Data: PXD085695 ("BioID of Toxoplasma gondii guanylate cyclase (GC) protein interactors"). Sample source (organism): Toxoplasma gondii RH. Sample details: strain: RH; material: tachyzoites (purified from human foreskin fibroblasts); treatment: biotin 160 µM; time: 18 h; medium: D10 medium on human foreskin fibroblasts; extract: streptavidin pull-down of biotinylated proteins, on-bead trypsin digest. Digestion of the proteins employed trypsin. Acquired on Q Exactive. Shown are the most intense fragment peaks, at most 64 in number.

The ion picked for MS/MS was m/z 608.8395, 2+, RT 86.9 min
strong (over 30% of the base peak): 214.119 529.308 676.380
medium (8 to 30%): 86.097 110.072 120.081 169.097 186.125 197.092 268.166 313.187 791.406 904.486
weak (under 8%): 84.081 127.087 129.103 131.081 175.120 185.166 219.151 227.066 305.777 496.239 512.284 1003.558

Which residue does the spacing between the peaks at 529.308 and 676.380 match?
The spacing of 147.072 matches phenylalanine (F), whose residue mass is 147.068.

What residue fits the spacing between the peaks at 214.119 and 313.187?
Between the peaks lies a gap of 99.068, matching valine (V), for which the residue mass is 99.068.

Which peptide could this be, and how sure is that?
VNVLDFPGLSR
Match probability: 0.99

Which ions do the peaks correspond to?
immonium L/I = 86.10, immonium F = 120.08, y1 = 175.12, a2 = 186.13, b2-NH3 = 197.09, b2 = 214.12, internal PGL = 268.17, b3 = 313.19, y5-NH3 = 512.28, y5 = 529.31, y6 = 676.38, y7 = 791.41, y8 = 904.49, y9 = 1003.56